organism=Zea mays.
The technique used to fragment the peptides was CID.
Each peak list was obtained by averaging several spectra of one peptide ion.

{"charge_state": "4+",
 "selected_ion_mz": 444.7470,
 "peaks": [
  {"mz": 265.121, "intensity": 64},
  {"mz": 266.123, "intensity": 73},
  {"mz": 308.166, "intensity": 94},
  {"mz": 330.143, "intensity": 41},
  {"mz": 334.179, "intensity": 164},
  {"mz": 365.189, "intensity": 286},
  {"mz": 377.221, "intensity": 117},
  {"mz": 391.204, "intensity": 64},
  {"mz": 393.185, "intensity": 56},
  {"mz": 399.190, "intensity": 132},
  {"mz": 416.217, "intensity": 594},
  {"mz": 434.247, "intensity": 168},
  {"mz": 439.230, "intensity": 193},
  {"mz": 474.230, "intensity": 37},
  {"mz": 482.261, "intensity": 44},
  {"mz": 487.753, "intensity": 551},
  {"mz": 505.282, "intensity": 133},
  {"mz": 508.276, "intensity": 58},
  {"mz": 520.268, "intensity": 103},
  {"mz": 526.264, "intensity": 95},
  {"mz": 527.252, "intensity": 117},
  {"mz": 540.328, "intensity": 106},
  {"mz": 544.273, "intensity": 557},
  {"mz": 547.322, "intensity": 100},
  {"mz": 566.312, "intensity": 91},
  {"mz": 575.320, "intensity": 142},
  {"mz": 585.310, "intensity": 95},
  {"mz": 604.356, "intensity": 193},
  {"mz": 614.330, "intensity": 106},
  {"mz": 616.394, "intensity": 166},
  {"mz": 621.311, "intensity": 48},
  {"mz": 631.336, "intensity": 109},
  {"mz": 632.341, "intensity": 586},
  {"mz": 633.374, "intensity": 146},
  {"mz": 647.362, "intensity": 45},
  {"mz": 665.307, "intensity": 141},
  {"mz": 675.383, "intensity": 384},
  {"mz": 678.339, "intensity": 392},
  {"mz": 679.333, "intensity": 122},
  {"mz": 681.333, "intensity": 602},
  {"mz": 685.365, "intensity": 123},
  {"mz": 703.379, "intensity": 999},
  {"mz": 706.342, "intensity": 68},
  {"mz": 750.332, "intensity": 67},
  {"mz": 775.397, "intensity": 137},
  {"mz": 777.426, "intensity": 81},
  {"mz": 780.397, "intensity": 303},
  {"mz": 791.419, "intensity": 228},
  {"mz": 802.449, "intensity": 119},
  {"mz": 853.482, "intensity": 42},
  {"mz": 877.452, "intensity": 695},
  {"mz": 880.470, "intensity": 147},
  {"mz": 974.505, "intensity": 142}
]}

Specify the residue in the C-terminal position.
It is arginine (R).

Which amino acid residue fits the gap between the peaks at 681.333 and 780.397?
Taking the difference yields 99.064, in agreement with valine (V), residue mass 99.068.

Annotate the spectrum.
y4: 416.217
y5: 544.273
y6: 681.333
y7: 780.397
y8: 877.452
y8 2+: 439.230
y9: 974.505
y9 2+: 487.753
b3: 308.166
b4: 365.189
b6: 575.320
b7: 632.341
b8: 703.379
b9: 802.449
y4-NH3: 399.190
y5-H2O: 526.264
y5-NH3: 527.252
b7-H2O: 614.330
b8-H2O: 685.365
a6: 547.322
a7: 604.356
a8: 675.383
internal HQ: 266.123
internal PVH: 334.179

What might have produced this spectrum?
1) GLHGPIGAVPPVHQPGSR | almost certain